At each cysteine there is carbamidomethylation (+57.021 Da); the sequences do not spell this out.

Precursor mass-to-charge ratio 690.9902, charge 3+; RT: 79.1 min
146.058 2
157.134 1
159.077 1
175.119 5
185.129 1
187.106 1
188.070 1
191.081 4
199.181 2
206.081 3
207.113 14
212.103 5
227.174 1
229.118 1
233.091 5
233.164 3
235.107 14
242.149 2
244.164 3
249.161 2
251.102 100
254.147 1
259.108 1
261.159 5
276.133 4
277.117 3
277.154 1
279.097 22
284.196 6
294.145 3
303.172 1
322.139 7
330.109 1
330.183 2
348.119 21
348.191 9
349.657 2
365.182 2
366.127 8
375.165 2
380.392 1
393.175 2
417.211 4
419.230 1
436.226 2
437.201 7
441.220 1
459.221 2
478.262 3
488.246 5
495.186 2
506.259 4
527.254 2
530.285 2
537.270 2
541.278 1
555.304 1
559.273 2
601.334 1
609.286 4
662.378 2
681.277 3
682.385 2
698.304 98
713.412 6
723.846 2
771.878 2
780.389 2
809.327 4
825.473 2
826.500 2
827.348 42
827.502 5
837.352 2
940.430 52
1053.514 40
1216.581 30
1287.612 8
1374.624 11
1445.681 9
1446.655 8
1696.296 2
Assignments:
| m/z | ion |
|---|---|
| 251.102 | a2 |
| 698.304 | y5 |
| 940.430 | y7 |
| 827.348 | y6 |
| 1053.514 | y8 |
| 1216.581 | y9 |
| 279.097 | b2 |
| 348.119 | b3-H2O |
| 207.113 | int SF-CO |
| 235.107 | int SF |
| 1445.681 | y12 |
| 348.191 | int SFL |
| 366.127 | b3 |
| 1287.612 | y10 |
| 322.139 | int SAY |
| 261.159 | int FL |
| 175.119 | y1 |
| 809.327 | y6-H2O |
| 233.164 | int FL-CO |
| 681.277 | y5-NH3 |
| 349.657 | y5²⁺ |
| 330.183 | int SFL-H2O |
| 495.186 | b4-H2O |
| 393.175 | int ASAY |
| 199.181 | int LL-CO |
| 527.254 | y8²⁺ |
| 249.161 | int YL-CO |
| 419.230 | int SFLA |
| 159.077 | int AS |
| 157.134 | int LA-CO |
| 185.129 | int LA |
| 441.220 | y3 |
| 277.154 | int YL |
| 227.174 | int LL |
Best hit: DYSFLASAYLLEPCHER
Chance of being right: 0.99
Alternatives: none found
Modifications: only the fixed ones
Calculated mass: 2069.9517 Da
Cleavages seen: 11 of 16
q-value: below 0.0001
Species: Sordaria macrospora
Observed mass: 2069.949 Da
Residues the ladder does not order: D1-Y2, F4-L5, A6-S7, P13-C14, H15-E16

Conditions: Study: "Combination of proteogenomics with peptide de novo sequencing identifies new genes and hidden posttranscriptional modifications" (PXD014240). The material is from Sordaria macrospora. The sample: strain: R19027 (wild type); genotype: wild type; genome: PRJNA391581; material: mycelium; time: 7 days; medium: BMM liquid medium; method: trypsin digestion, pH 8. Digested with trypsin.